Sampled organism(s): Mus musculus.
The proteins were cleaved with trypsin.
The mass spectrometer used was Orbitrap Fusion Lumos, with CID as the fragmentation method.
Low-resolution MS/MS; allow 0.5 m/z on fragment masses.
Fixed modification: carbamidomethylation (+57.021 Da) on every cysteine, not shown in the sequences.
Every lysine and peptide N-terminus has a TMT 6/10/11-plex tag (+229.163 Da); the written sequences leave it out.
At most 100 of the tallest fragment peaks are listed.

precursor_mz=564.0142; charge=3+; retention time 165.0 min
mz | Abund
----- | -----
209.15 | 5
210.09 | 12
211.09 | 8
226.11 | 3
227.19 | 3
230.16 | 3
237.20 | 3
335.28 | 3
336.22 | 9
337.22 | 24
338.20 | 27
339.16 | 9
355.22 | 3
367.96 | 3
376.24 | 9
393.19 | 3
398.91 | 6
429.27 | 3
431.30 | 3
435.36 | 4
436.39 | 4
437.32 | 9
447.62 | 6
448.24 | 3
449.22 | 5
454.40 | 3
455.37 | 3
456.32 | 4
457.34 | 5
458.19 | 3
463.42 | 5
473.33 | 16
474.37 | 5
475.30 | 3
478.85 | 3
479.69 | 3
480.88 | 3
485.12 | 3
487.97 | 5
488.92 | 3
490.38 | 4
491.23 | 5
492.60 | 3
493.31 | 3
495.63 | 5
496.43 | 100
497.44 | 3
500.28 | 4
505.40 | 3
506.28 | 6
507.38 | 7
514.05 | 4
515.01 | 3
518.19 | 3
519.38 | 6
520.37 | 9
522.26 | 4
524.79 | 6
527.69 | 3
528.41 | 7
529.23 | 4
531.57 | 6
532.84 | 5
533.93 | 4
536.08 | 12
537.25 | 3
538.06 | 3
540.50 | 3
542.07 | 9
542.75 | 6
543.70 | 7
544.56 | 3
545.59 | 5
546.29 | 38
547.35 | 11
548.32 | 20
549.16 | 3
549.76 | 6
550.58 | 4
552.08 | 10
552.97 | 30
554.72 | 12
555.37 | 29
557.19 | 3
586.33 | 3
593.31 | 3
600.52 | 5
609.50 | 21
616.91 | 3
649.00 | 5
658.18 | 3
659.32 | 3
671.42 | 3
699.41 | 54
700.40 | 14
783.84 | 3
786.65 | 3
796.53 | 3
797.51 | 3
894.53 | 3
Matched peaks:
376.24	y1 +K
473.33	y2 +P
797.51	y5 +PNL
894.53	y6 +P
496.43	y7++ +P
699.41	b4
796.53	b5 +P
609.50	b9++
552.97	y8++ or b8++
474.37	y2 13C
Candidate sequences: {"DLQIPPPNLPK": "firm, 99%"}
Modified residues: only the fixed ones
Elemental formula: C73[13C]8H134N16[15N]2O20
Monoisotopic mass: 1689.0231 Da
Mass error: -1.4 ppm
Explained intensity: 31%
Backbone bonds with an ion: 5 of 10
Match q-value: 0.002
Measured neutral mass: 1689.021 Da
Residues the ladder does not order: D1-I4, P7-L9